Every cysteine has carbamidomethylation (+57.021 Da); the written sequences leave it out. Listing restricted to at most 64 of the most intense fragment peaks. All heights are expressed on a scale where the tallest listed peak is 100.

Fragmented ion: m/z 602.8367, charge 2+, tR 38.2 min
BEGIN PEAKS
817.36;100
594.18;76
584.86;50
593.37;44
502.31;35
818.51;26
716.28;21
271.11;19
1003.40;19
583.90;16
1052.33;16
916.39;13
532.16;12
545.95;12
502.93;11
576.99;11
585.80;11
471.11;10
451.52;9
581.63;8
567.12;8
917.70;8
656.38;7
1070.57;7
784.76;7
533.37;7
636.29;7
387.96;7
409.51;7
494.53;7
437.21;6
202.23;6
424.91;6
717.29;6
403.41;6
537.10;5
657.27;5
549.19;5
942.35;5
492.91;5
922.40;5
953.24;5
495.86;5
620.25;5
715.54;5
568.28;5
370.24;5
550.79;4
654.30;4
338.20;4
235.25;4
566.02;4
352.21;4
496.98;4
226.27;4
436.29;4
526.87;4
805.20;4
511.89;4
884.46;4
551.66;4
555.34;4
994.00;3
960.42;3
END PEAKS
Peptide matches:
1. NSSVTLAEHLK(+6.02) (secure)
Formula: C45[13C]6H87N15O18
Theoretical neutral mass: 1203.6555 Da
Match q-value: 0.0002
Organism: Mus musculus
Residues whose order the peaks leave open: L6-A7, E8-L10
Annotation:
| m/z | ion |
|---|---|
| 271.11 | b3-H2O |
| 387.96 | b4 |
| 471.11 | b5-H2O |
| 502.31 | y9(2+) |
| 532.16 | y4 |
| 545.95 | y10(2+) |
| 594.18 | precursor-H2O(2+) |
| 716.28 | y6 |
| 717.29 | y6 13C |
| 817.36 | y7 |
| 818.51 | y7 13C |
| 916.39 | y8 |
| 1003.40 | y9 |
| 1052.33 | b10 |

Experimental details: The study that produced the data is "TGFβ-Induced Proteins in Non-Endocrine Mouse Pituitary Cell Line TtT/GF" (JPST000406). Taxon: Mus musculus. TtT/GF cells SILAC-labelled (light Arg/Lys vs 13C6 Arg/Lys); vehicle (light) mixed with TGFβ or SB431542 (heavy) samples; proteins fractionated into about 24 fractions; LC-MS/MS on LTQ Orbitrap. Proteolytic enzyme: trypsin. Instrument | LTQ Orbitrap. Fragment m/z values are accurate only to about 0.5.